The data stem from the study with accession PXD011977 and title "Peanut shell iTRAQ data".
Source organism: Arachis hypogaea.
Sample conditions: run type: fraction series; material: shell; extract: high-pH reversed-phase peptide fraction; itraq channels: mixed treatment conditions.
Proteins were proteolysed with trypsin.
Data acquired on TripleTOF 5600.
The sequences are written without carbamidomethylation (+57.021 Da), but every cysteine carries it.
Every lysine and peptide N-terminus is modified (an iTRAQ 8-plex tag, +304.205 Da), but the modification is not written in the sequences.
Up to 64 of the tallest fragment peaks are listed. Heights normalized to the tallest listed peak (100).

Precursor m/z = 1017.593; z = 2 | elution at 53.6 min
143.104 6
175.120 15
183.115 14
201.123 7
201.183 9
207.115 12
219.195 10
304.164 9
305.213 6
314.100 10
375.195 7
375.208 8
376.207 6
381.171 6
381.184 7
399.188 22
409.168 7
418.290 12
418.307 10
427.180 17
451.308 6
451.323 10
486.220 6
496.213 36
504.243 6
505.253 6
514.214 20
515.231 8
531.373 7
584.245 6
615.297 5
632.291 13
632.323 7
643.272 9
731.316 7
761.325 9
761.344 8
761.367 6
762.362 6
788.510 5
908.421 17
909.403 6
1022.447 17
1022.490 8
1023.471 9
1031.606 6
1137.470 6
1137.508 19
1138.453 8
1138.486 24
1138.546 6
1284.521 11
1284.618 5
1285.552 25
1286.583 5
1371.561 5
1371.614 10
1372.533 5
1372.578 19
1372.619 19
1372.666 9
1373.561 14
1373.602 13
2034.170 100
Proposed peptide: LLSGLQDFEYLK, probable
Modifications: only the fixed ones
Theoretical neutral mass: 2033.1659 Da
Matched intensity: 5%
Backbone bonds with an ion: 5 of 11
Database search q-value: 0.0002
Precursor neutral mass: 2033.171 Da
Assigned peaks: {"b1": 418.29, "y1": 451.32, "b2": 531.37, "b7": 1031.61, "b5": 788.51}